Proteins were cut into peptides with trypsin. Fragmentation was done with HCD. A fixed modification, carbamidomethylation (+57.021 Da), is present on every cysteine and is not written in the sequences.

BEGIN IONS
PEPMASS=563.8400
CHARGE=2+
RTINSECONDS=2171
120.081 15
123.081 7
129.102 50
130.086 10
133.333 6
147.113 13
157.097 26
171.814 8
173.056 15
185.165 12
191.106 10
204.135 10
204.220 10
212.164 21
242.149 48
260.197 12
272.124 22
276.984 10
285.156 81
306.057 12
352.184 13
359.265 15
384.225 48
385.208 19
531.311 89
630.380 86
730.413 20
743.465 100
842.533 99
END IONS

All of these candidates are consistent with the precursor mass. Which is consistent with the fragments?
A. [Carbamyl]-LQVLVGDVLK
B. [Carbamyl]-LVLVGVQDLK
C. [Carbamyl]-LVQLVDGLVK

Answer: A
Totals of matched b and y ions: 10 for A, 3 for B and 7 for C.

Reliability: 90%
Fragment ions:
129.102	a1
130.086	y1-NH3
147.113	y1
157.097	b1
173.056	int(GD)
260.197	y2
272.124	int(VGD)
285.156	b2
359.265	y3
384.225	b3
385.208	int(LVGD)
531.311	y5
630.380	y6
743.465	y7
842.533	y8